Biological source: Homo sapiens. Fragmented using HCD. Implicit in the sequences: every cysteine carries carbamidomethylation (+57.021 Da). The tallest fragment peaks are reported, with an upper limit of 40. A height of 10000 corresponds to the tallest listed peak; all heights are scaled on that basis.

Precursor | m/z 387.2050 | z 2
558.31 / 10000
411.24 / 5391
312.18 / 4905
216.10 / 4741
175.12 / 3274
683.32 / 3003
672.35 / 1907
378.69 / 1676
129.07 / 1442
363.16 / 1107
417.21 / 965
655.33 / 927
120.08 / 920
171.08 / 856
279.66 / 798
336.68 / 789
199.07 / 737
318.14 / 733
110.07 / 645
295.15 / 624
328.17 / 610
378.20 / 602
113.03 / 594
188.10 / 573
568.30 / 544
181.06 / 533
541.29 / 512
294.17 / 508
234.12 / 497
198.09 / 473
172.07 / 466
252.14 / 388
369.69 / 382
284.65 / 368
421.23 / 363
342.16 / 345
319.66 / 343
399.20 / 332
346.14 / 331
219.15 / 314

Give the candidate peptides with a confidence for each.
{"TNFVHR": 0.99}

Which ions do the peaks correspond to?
110.07 Imm-H | 120.08 Imm-F | 175.12 y1 | 188.10 a2 | 198.09 b2-H2O | 199.07 b2-NH3 | 216.10 b2 | 279.66 y4 2+ | 294.17 y2-H2O | 295.15 y2-NH3 | 312.18 y2 | 328.17 y5-NH3 2+ | 336.68 y5 2+ | 346.14 b3-NH3 | 363.16 b3 | 378.20 precursor-H2O 2+ | 378.69 precursor-NH3 2+ | 411.24 y3 | 541.29 y4-NH3 | 558.31 y4 | 655.33 y5-NH3 | 672.35 y5

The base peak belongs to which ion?
The peak at m/z 558.31 comes from y4, that is, the last 4 residues (FVHR), charge 1+.

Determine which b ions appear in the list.
b2 and b3.